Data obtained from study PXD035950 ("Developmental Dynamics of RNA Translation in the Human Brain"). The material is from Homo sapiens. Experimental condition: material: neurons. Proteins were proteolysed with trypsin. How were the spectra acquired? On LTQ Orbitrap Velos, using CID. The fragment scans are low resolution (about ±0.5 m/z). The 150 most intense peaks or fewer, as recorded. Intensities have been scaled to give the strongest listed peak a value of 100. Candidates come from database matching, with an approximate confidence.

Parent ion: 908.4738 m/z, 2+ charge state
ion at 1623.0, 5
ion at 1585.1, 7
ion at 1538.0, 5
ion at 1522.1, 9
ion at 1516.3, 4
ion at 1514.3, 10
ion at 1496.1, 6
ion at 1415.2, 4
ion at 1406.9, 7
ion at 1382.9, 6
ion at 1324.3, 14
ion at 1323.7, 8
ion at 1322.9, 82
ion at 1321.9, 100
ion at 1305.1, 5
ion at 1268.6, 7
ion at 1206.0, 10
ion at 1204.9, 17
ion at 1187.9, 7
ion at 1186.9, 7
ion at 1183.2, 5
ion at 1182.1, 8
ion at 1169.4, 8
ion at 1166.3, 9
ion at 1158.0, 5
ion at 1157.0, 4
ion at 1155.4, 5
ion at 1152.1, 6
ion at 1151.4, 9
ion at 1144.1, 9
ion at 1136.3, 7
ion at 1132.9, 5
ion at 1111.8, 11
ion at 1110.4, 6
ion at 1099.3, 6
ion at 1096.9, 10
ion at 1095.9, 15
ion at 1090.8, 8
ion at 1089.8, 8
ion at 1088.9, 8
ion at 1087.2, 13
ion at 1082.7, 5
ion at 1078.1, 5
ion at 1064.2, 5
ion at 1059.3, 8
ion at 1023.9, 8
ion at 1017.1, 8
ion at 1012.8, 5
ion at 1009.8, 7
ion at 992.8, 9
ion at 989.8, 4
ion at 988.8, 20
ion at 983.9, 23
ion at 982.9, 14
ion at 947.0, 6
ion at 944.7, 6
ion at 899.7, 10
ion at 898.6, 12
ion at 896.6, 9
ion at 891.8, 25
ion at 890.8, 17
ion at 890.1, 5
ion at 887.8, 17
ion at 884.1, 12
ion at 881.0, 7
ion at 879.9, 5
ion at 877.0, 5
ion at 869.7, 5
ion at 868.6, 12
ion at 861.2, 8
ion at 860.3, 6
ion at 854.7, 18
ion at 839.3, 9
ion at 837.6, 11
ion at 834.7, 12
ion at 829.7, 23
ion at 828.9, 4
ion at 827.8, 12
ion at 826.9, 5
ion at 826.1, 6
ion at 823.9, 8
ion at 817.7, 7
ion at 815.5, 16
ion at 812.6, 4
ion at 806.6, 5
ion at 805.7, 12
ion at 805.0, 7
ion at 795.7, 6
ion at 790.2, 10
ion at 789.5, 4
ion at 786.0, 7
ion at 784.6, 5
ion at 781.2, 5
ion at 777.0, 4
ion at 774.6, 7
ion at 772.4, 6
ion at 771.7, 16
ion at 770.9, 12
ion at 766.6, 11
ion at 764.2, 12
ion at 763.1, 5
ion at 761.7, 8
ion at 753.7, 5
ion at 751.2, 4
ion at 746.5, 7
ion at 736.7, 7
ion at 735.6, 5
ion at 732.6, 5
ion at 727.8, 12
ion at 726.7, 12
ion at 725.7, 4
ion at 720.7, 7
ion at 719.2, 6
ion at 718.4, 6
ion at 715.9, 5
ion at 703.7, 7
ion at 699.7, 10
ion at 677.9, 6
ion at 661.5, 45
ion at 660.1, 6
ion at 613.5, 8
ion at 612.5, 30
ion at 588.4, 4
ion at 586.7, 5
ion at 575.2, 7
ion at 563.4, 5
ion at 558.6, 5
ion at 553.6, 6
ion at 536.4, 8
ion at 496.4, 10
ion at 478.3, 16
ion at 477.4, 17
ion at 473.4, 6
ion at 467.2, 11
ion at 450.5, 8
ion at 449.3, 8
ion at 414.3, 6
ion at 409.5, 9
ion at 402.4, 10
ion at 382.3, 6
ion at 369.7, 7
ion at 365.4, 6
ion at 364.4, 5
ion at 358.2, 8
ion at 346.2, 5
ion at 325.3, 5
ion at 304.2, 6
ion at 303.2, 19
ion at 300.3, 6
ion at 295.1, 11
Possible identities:
- FM[Oxidation]SLPELQQNPLVQR, probability 99%
Modifications: oxidation on M2
Theoretical neutral mass: 1814.9349 Da
Matched intensity: 33%
Backbone bonds with an ion: 10 of 14
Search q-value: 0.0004
Protein: Calcineurin subunit B type 1 (PPP3R1, P63098)
Protein positions: 43-57
Species: Homo sapiens
Precursor neutral mass: 1814.933 Da
Cleavage: one end was not made by the enzyme
Residues the ladder does not order: F1-M2, P5-E6, P11-L12, Q14-R15
Marked peaks: b2 (295.1), y2 (303.2), b3-H2O (364.4), b3 (382.3), y3 (402.4), b4-H2O (477.4), y5 (612.5), y5+i (613.5), y11(2+) (661.5), y6 (726.7), y13(2+) (761.7), b7 (834.7), y7-NH3 (837.6), y7 (854.7), b8-H2O (944.7), y8 (982.9), y9 (1095.9), y9+i (1096.9), b10-H2O (1186.9), b10 (1204.9), b10+i (1206.0), y11 (1321.9), y11+i (1322.9), b13-H2O (1496.1), y13 (1522.1)